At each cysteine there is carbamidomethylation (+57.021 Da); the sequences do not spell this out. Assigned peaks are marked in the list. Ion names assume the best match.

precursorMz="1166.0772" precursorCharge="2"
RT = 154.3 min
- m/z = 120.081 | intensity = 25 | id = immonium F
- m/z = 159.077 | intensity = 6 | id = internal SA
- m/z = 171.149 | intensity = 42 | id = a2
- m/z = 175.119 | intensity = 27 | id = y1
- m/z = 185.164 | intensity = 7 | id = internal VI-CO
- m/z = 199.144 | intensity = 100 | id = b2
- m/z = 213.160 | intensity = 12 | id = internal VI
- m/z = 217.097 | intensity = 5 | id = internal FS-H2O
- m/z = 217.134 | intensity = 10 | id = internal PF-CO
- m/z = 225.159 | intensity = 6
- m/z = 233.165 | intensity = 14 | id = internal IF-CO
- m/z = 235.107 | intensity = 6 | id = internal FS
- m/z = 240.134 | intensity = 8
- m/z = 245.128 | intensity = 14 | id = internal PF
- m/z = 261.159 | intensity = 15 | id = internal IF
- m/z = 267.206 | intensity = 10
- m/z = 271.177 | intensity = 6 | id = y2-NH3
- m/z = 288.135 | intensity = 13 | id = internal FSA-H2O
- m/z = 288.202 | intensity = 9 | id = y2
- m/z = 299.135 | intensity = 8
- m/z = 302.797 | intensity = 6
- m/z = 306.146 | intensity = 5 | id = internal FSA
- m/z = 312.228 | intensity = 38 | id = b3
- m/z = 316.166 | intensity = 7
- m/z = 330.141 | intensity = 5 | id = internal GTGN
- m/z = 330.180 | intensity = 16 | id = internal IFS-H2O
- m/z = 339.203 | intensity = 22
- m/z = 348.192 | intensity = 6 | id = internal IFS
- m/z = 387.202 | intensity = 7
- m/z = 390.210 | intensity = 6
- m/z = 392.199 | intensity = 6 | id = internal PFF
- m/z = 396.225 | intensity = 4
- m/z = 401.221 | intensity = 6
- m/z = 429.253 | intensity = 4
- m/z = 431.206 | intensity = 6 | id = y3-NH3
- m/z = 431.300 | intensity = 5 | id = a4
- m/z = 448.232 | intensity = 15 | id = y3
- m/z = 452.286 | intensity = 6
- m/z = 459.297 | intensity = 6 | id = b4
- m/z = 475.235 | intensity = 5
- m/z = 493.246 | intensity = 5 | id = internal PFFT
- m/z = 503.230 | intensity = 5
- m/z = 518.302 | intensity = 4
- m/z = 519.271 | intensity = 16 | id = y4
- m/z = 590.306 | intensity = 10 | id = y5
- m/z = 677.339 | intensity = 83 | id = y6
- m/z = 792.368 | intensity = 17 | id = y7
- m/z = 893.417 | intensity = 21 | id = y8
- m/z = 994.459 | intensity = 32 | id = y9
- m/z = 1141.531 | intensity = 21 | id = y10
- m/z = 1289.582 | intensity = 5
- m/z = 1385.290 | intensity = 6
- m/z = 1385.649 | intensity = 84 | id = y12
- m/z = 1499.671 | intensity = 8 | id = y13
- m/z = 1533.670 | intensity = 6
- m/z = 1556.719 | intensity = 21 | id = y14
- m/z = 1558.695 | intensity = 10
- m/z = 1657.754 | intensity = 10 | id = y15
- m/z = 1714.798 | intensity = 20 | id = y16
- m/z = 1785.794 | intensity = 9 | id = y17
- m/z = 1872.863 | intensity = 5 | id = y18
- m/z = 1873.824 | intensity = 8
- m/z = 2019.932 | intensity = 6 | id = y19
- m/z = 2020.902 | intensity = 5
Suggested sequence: VVIFSAGTGNPFFTTDSAACLR
Certainty: high
Not ruled out: none in contention
Mods: only the fixed ones | Elemental formula: C104H159N27O32S | Error: +1.4 ppm | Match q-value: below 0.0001 | Species: Proteus mirabilis | Observed mass: 2330.140 Da | Order taken from the database: P11-F12

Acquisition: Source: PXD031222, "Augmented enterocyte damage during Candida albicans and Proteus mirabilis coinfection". Species in the dataset: Candida albicans and Proteus mirabilis HI4320. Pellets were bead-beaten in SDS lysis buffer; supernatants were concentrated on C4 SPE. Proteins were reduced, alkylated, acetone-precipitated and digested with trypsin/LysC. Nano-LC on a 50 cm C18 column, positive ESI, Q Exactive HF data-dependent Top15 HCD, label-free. Conditions of this sample: strain: HI4320; medium: KBM cell culture medium; treatment: none (unconditioned medium); time: 5 h. Proteolysis was carried out with trypsin. Instrument of acquisition: Q Exactive HF.